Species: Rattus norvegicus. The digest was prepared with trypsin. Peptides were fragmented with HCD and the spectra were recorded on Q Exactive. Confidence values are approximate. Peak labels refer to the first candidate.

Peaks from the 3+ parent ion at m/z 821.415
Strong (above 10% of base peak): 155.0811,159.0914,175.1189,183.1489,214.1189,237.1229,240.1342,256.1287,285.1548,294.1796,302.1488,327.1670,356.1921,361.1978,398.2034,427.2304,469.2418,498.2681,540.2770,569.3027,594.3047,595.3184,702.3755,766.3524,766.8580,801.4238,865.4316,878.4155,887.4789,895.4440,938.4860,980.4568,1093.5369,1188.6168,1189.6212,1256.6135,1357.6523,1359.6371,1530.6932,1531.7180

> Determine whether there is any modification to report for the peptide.
No modifications to list.

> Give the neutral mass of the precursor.
The m/z less the proton mass (1.00728), all multiplied by 3, is 2461.223 Da.

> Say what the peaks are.
175.1189 y1, 361.1978 y2, 865.4316 y6, 980.4568 y7, 1093.5369 y8, 1256.6135 y9, 1357.6523 y10, 155.0811 b2, 302.1488 b3, 595.3184 b6, 895.4440 b8, 878.4155 b8-NH3, 1188.6168 b11-H2O, 294.1796 int. PPV, 594.3047 int. PPVWN, 159.0914 imm. W, 1189.6212 b11-H2O iso1

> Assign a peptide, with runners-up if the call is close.
GPFPPVWNPITYLDYNNLWR [0.99]

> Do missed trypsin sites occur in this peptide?
None.